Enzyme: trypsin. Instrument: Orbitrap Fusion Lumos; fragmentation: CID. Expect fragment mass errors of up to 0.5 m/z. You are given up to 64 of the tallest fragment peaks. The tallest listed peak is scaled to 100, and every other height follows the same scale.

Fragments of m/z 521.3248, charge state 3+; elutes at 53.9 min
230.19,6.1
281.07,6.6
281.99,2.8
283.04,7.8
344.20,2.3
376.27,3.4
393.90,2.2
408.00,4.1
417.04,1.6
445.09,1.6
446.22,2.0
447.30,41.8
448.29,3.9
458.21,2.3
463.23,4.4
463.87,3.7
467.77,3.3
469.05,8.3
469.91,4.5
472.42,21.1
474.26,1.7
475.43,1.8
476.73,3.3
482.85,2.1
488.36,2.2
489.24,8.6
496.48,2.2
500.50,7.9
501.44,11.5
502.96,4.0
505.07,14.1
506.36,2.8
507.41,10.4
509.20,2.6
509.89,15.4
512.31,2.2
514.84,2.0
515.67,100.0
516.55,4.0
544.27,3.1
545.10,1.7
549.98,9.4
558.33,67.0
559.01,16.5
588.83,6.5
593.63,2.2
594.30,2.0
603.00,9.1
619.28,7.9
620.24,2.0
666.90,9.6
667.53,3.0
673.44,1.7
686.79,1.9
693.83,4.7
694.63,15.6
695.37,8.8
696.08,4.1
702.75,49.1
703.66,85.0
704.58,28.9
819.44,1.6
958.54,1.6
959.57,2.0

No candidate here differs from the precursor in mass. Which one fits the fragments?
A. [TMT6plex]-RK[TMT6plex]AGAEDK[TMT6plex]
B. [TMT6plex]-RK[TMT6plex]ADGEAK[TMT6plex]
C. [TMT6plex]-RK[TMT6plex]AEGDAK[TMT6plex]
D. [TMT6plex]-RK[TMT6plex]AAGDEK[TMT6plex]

C

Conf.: 99%
Annotation: 376.27: y1, 447.30: y2, 448.29: y2 M+1, 472.42: b4(2+), 515.67: precursor-H2O(3+), 558.33: b6(2+), 588.83: y7(2+), 619.28: y4, 620.24: y4 M+1, 819.44: y6